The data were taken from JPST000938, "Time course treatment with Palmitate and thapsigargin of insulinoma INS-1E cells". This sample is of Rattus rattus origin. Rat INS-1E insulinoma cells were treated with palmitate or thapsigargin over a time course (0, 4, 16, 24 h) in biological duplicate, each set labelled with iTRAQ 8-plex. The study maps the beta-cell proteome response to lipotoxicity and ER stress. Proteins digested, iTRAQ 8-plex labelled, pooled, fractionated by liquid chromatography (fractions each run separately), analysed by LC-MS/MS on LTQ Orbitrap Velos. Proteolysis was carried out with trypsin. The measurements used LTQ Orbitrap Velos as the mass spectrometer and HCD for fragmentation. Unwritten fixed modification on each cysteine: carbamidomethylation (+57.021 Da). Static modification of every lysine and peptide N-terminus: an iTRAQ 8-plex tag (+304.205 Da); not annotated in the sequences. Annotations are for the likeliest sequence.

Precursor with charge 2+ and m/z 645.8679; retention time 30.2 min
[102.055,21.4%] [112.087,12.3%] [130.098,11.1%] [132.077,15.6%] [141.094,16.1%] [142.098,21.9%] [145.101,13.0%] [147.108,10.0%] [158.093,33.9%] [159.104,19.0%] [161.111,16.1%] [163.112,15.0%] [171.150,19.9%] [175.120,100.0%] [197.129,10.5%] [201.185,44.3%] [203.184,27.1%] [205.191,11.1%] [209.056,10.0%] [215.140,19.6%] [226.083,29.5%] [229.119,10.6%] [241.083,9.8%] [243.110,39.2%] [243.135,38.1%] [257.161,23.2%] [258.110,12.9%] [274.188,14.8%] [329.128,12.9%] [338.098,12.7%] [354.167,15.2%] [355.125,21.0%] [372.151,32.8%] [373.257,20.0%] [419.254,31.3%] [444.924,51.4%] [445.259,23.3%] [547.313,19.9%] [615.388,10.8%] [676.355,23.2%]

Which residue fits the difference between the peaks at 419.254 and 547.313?
Spacing 128.059 -> glutamine (Q), residue mass 128.059.

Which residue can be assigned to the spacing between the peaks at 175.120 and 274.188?
Observed 99.068, residue mass 99.068, matched to valine (V).

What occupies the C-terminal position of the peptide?
R, that is, arginine.

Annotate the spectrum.
175.120 y1; 274.188 y2; 373.257 y3; 615.388 y5; 419.254 b1; 547.313 b2; 676.355 b3; 158.093 y1-17; 257.161 y2-17; 243.135 y4-17^2; 102.055 immonium E; 112.087 immonium R-17

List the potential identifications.
NQELEVVR
How sure: very strong, 99%
Next best: none

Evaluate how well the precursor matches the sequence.
The m/z should be 645.8696 in theory, so the error is -2.6 ppm.

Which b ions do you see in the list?
b1, b2 and b3.

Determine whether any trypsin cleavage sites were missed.
No site was missed.